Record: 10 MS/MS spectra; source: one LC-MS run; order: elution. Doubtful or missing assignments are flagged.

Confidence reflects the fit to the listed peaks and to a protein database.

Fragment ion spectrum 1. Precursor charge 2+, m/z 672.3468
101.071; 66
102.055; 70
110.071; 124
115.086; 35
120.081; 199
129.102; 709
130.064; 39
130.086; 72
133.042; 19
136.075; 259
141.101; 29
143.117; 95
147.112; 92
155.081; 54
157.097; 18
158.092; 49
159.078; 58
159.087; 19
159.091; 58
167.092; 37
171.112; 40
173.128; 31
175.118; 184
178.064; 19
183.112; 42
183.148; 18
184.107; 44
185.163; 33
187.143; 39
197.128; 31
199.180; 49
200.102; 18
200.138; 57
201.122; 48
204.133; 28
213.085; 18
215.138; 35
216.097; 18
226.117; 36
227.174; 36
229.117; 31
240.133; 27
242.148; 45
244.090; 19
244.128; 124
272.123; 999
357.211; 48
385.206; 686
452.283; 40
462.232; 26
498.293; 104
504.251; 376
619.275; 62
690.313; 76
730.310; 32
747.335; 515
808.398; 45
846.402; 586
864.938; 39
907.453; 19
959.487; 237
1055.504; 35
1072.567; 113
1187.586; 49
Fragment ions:
| m/z | ion |
|---|---|
| 175.12 | y1 |
| 504.25 | y5 |
| 619.28 | y6 |
| 690.31 | y7 |
| 747.34 | y8 |
| 846.40 | y9 |
| 959.49 | y10 |
| 1072.57 | y11 |
| 1187.59 | y12 |
| 157.10 | b1 |
| 272.12 | b2 |
| 385.21 | b3 |
| 498.29 | b4 |
| 158.09 | y1-NH3 |
| 730.31 | y8-NH3 |
| 129.10 | a1 |
| 244.13 | a2 |
| 357.21 | a3 |
| 199.18 | internal LI-CO |
| 201.12 | internal DL-CO |
| 227.17 | internal LI |
| 229.12 | internal DL |
| 244.09 | internal GAD |
Putative IDs:
- (cam)-VDLIVGADGANSR | 0.85
Modifications: carbamidomethylation on the N-terminus | Chemical formula: C55H94N18O21 | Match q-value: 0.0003 | Protein match: Geranylgeranyl diphosphate reductase, chloroplastic (PTTT1_LOCUS1495, A0A8J9T4A5) | Location: 91-103 | Protein's organism: Phaeodactylum tricornutum

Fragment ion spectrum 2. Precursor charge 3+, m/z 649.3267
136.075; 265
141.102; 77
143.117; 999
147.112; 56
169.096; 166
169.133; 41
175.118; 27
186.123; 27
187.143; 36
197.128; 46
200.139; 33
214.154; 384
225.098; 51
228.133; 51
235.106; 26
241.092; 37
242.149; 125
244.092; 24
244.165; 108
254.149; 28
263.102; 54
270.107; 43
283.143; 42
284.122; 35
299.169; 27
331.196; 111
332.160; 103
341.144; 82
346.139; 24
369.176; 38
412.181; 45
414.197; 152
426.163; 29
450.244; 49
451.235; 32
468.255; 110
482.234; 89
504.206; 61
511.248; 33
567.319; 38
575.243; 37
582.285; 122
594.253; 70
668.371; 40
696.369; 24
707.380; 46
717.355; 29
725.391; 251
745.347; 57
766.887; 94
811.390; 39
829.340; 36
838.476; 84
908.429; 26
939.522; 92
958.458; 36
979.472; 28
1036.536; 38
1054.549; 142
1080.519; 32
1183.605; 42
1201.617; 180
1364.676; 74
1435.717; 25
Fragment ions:
| m/z | ion |
|---|---|
| 147.11 | y1 |
| 244.17 | y2 |
| 331.20 | y3 |
| 468.26 | y4 |
| 567.32 | y5 |
| 668.37 | y6 |
| 725.39 | y7 |
| 838.48 | y8 |
| 939.52 | y9 |
| 1054.55 | y10 |
| 1201.62 | y11 |
| 1364.68 | y12 |
| 1435.72 | y13 |
| 766.89 | y14(2+) |
| 242.15 | b2 |
| 299.17 | b3 |
| 414.20 | b4 |
| 511.25 | b5 |
| 582.29 | b6 |
| 745.35 | b7 |
| 450.24 | y4-H2O |
| 707.38 | y7-H2O |
| 1036.54 | y10-H2O |
| 1183.61 | y11-H2O |
| 143.12 | a1 |
| 214.15 | a2 |
| 717.36 | a7 |
| 141.10 | internal PA-CO |
| 169.10 | internal PA |
| 225.10 | internal HS |
| 235.11 | internal AY |
| 244.09 | internal AGD |
| 263.10 | internal FD |
| 270.11 | internal GDP |
| 284.12 | internal DPA |
| 332.16 | internal PAY |
| 341.14 | internal AGDP |
| 426.16 | internal YFD |
| 594.25 | internal PAYFD |
| 136.08 | imm(Y) |
Putative IDs:
- (cam)-LAGDPAYFDTLGTVHSPK | 0.75

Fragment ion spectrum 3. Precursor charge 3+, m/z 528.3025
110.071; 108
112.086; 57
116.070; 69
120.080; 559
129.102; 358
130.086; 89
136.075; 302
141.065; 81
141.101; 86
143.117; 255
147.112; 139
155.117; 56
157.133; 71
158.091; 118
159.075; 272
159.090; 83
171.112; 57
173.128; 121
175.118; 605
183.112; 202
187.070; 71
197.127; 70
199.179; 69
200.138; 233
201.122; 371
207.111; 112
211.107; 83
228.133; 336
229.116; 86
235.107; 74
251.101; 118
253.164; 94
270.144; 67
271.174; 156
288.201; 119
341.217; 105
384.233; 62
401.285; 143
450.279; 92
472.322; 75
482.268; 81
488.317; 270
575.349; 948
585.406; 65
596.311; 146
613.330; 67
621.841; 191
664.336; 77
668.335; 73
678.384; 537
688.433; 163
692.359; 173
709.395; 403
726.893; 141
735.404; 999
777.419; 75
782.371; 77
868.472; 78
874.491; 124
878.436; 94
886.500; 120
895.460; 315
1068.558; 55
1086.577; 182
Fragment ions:
| m/z | ion |
|---|---|
| 175.12 | y1 |
| 288.20 | y2 |
| 401.29 | y3 |
| 488.32 | y4 |
| 575.35 | y5 |
| 688.43 | y6 |
| 874.49 | y7 |
| 1086.58 | y9 |
| 621.84 | y10(2+) |
| 678.38 | y11(2+) |
| 735.40 | y12(2+) |
| 228.13 | b2 |
| 341.22 | b3 |
| 709.40 | b6 |
| 895.46 | b7 |
| 158.09 | y1-NH3 |
| 271.17 | y2-NH3 |
| 1068.56 | y9-H2O |
| 613.33 | y10-NH3(2+) |
| 726.89 | y12-NH3(2+) |
| 211.11 | b2-NH3 |
| 878.44 | b7-NH3 |
| 200.14 | a2 |
| 173.13 | internal IS-CO |
| 183.11 | internal IS-H2O |
| 201.12 | internal IS |
| 384.23 | internal NIR |
| 482.27 | internal IRPD |
| 112.09 | imm(R-NH3) |
Putative IDs:
- INIRPDE(cam)ISSIIR | 0.90
Modifications: carbamidomethylation on E7 | Chemical formula: C68H119N21O22 | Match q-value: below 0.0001 | Protein match: ATP synthase subunit alpha, chloroplastic (atpA, A0T0F1) | Location: 2-14 | Protein's organism: Phaeodactylum tricornutum

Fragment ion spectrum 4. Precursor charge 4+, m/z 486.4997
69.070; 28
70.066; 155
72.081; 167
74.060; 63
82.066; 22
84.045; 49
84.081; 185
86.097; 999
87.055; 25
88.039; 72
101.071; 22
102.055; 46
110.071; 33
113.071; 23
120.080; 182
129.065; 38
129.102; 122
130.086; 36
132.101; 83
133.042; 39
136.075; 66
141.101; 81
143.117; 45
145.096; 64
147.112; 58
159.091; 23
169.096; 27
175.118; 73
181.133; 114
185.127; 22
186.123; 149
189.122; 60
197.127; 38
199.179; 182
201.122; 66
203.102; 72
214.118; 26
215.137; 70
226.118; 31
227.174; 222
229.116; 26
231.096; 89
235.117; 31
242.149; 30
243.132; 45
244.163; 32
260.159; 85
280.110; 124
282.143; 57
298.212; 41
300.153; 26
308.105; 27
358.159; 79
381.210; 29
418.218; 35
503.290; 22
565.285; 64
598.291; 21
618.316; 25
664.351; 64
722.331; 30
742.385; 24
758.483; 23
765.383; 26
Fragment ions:
| m/z | ion |
|---|---|
| 147.11 | y1 |
| 74.06 | y1(2+) |
| 503.29 | y4 |
| 618.32 | y5 |
| 765.38 | y6 |
| 722.33 | b6 |
| 129.10 | y1-H2O |
| 130.09 | y1-NH3 |
| 84.05 | imm(E-H2O) |
| 84.08 | imm(K-NH3) |
| 86.10 | imm(L/I) |
| 87.06 | imm(N) |
| 88.04 | imm(D) |
| 102.06 | imm(E) |
| 120.08 | imm(F) |
| 136.08 | imm(Y) |
Putative IDs:
- KSYDLDITEIFDGNK(cam)K | 0.30
- KSYDLDITEIFD(cam)GNKK | 0.05

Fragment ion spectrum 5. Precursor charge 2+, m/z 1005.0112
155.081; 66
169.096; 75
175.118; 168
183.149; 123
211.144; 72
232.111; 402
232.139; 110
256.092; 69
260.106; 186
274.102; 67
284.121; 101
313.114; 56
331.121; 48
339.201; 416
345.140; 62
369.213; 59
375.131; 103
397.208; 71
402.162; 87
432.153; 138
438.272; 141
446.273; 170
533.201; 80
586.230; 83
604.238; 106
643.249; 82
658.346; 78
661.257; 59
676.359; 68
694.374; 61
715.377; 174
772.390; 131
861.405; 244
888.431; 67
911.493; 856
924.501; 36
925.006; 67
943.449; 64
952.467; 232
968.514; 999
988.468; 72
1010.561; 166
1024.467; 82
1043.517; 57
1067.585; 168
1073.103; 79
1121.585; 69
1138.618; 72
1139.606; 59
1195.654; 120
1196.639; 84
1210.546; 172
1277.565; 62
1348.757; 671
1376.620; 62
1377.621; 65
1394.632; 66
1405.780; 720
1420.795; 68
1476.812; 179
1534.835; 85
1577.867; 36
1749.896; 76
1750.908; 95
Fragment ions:
| m/z | ion |
|---|---|
| 175.12 | y1 |
| 232.14 | y2 |
| 446.27 | y4 |
| 658.35 | y6 |
| 715.38 | y7 |
| 911.49 | y9 |
| 1010.56 | y10 |
| 1138.62 | y11 |
| 1348.76 | y13 |
| 1476.81 | y15 |
| 1577.87 | y16 |
| 1749.90 | y17 |
| 260.11 | b2 |
| 432.15 | b3 |
| 533.20 | b4 |
| 661.26 | b6 |
| 1121.59 | y11-NH3 |
| 643.25 | b6-H2O |
| 232.11 | a2 |
| 313.11 | internal D(cam)TG-H2O |
| 331.12 | internal D(cam)TG |
| 339.20 | internal PIQ |
| 402.16 | internal D(cam)TGA |
| 438.27 | internal PIQV |
| 1750.91 | y17 isotope |
Putative IDs:
- C(cam)VD(cam)TGAPIQVPVGPDTLGR | 0.70

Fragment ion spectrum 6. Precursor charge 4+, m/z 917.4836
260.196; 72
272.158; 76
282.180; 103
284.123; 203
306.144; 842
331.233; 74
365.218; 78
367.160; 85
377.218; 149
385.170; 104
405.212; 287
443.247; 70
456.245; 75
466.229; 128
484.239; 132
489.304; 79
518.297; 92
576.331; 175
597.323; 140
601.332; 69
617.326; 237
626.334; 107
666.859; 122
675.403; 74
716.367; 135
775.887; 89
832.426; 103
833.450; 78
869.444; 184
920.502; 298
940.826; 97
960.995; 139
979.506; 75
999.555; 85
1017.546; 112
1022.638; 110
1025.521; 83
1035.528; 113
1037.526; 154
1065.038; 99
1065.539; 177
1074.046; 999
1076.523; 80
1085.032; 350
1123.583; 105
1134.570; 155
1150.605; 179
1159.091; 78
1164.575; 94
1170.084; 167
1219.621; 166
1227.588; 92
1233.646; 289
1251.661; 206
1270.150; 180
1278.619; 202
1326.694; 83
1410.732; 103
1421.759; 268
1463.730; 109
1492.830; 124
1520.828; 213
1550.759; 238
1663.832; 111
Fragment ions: none made
Putative IDs: none found

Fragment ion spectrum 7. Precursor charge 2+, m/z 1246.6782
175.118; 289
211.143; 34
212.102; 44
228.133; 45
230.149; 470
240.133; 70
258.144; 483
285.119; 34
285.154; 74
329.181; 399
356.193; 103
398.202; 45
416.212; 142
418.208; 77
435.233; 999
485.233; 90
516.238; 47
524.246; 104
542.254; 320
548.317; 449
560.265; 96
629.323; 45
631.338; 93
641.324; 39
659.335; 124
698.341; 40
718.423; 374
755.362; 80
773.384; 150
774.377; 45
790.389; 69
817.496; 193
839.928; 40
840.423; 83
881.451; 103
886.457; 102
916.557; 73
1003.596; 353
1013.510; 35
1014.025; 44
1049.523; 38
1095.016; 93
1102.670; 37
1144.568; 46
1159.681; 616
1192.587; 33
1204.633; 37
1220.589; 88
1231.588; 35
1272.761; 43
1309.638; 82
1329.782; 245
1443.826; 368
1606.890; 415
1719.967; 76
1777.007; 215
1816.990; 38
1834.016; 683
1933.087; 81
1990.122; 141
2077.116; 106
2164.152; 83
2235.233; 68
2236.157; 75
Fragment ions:
| m/z | ion |
|---|---|
| 175.12 | y1 |
| 435.23 | y3 |
| 548.32 | y4 |
| 718.42 | y6 |
| 817.50 | y7 |
| 916.56 | y8 |
| 1003.60 | y9 |
| 1102.67 | y10 |
| 1159.68 | y11 |
| 1272.76 | y12 |
| 1329.78 | y13 |
| 1443.83 | y14 |
| 1606.89 | y15 |
| 1719.97 | y16 |
| 1777.01 | y17 |
| 1834.02 | y18 |
| 1933.09 | y19 |
| 1990.12 | y20 |
| 2077.12 | y21 |
| 2164.15 | y22 |
| 258.14 | b2 |
| 329.18 | b3 |
| 416.21 | b4 |
| 560.27 | b6 |
| 659.34 | b7 |
| 773.38 | b9 |
| 886.46 | b10 |
| 1049.52 | b11 |
| 1220.59 | b13 |
| 418.21 | y3-NH3 |
| 1816.99 | y18-NH3 |
| 240.13 | b2-H2O |
| 398.20 | b4-H2O |
| 485.23 | b5-H2O |
| 542.25 | b6-H2O |
| 641.32 | b7-H2O |
| 698.34 | b8-H2O |
| 755.36 | b9-H2O |
| 230.15 | a2 |
| 631.34 | a7 |
| 1192.59 | a13 |
| 211.14 | internal IP |
| 228.13 | internal GGL |
| 285.15 | internal NGI |
Putative IDs:
- (cam)-TVASSGVGGLYNGIGVSVVGIIPYR | 0.70

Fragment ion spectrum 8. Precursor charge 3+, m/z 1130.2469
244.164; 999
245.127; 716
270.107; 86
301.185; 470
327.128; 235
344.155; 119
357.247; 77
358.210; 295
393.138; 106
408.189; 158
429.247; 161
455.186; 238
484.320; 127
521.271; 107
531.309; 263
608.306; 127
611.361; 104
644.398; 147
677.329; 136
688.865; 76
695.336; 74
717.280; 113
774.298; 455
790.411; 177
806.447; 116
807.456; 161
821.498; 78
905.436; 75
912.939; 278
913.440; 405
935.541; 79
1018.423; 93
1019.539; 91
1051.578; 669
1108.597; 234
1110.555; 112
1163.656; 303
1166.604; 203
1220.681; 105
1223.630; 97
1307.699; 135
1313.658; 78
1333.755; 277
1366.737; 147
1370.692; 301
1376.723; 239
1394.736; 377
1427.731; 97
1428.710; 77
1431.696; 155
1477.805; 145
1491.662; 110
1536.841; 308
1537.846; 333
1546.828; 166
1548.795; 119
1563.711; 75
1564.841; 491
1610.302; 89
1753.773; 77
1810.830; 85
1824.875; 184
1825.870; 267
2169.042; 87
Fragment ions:
| m/z | ion |
|---|---|
| 244.16 | y2 |
| 357.25 | y3 |
| 531.31 | y5 |
| 644.40 | y6 |
| 807.46 | y7 |
| 1051.58 | y9 |
| 1166.60 | y10 |
| 1313.66 | y11 |
| 1370.69 | y12 |
| 1824.88 | y16 |
| 912.94 | y16(2+) |
| 1333.76 | b12 |
| 1477.81 | b14 |
| 1564.84 | b15 |
| 1546.83 | b15-H2O |
| 1536.84 | a15 |
| 327.13 | internal PGD(cam) |
| 358.21 | internal PFL |
| 408.19 | internal PFY |
| 455.19 | internal PGD(cam)Q |
| 521.27 | internal PFYL |
| 608.31 | internal PFYLS |
| 611.36 | internal PFLPR |
| 695.34 | internal PFYLSS |
| 913.44 | y16(2+) isotope |
| 1537.85 | a15 isotope |
| 1825.87 | y16 isotope |
Putative IDs:
- AVPFLPRPINLDGSSPGD(cam)QGFDPFYLSSIPK | 0.30

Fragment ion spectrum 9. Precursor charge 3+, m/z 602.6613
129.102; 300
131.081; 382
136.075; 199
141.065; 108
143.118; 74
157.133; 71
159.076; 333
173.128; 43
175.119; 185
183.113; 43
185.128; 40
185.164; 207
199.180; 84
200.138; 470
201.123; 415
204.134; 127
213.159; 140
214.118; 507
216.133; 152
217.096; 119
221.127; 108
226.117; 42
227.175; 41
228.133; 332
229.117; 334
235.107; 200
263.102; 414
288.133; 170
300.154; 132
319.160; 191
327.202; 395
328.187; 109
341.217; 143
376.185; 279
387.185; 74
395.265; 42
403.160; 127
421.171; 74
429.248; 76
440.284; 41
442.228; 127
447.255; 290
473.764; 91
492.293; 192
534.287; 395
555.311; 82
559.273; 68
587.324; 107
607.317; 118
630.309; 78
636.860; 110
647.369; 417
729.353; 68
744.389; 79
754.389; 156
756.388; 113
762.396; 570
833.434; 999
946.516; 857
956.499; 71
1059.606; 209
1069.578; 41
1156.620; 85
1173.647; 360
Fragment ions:
| m/z | ion |
|---|---|
| 319.16 | y2 |
| 447.26 | y3 |
| 534.29 | y4 |
| 647.37 | y5 |
| 762.40 | y6 |
| 833.43 | y7 |
| 946.52 | y8 |
| 473.76 | y8(2+) |
| 1059.61 | y9 |
| 1173.65 | y10 |
| 587.32 | y10(2+) |
| 636.86 | y11(2+) |
| 159.08 | b2 |
| 421.17 | b4 |
| 129.10 | y1-H2O |
| 429.25 | y3-H2O |
| 744.39 | y6-H2O |
| 1156.62 | y10-NH3 |
| 141.07 | b2-H2O |
| 288.13 | b3-H2O |
| 403.16 | b4-H2O |
| 729.35 | b7-H2O |
| 956.50 | b9-NH3 |
| 131.08 | a2 |
| 157.13 | internal LA-CO |
| 173.13 | internal LS-CO |
| 183.11 | internal LS-H2O |
| 185.13 | internal LA |
| 185.16 | internal LV-CO |
| 199.18 | internal IL-CO |
| 200.14 | internal NI-CO |
| 201.12 | internal LS |
| 213.16 | internal LV |
| 214.12 | internal VN |
| 216.13 | internal SK |
| 227.18 | internal IL |
| 228.13 | internal NI |
| 229.12 | internal DL |
| 235.11 | internal FD-CO |
| 263.10 | internal FD |
| 300.15 | internal LAD |
| 327.20 | internal LVN |
| 328.19 | internal DLV |
| 341.22 | internal NIL |
| 376.19 | internal FDL |
| 387.19 | internal ADLS |
| 440.28 | internal LVNI |
| 442.23 | internal DLVN |
Putative IDs:
- GTFDLVNILADLSKD(cam)K | 0.60
- GTFDLVNILADLSKDK(cam) | 0.15

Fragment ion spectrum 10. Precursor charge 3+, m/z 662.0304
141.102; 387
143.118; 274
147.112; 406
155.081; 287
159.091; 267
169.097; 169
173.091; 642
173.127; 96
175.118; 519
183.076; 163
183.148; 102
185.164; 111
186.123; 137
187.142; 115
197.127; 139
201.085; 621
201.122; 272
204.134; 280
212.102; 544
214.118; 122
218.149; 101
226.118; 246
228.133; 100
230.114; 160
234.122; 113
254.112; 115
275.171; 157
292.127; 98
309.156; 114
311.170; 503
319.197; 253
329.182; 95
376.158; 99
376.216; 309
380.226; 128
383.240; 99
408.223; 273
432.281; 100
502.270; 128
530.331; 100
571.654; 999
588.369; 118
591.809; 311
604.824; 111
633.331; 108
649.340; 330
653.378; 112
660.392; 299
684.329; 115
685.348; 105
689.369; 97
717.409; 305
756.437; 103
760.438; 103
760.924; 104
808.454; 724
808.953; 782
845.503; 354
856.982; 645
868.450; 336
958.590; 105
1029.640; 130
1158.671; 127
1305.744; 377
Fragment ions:
| m/z | ion |
|---|---|
| 147.11 | y1 |
| 218.15 | y2 |
| 319.20 | y3 |
| 432.28 | y4 |
| 717.41 | y6 |
| 845.50 | y7 |
| 958.59 | y8 |
| 1029.64 | y9 |
| 1158.67 | y10 |
| 1305.74 | y11 |
| 653.38 | y11(2+) |
| 808.45 | y14(2+) |
| 856.98 | y15(2+) |
| 571.65 | y15(3+) |
| 201.09 | b2 |
| 201.12 | y2-NH3 |
| 183.08 | b2-H2O |
| 254.11 | b3-H2O |
| 173.09 | a2 |
| 309.16 | internal PPN |
| 311.17 | internal PNV |
| 408.22 | internal PPNV |
| 684.33 | internal PPNVFE |
| 808.95 | y14(2+) isotope |
Putative IDs:
- EAAPPNVFEALKE(cam)VLTAK | 0.40
- EAAPPNVFEALK(cam)EVLTAK | 0.15
- EAAPPNVFEALKEVLTAK(cam) | 0.05

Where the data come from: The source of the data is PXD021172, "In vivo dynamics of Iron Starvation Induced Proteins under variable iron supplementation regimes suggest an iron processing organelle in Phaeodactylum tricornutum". The sample under study is from Phaeodactylum tricornutum. Sample details: material: cells. Digested with trypsin. Data acquired on Q Exactive Plus.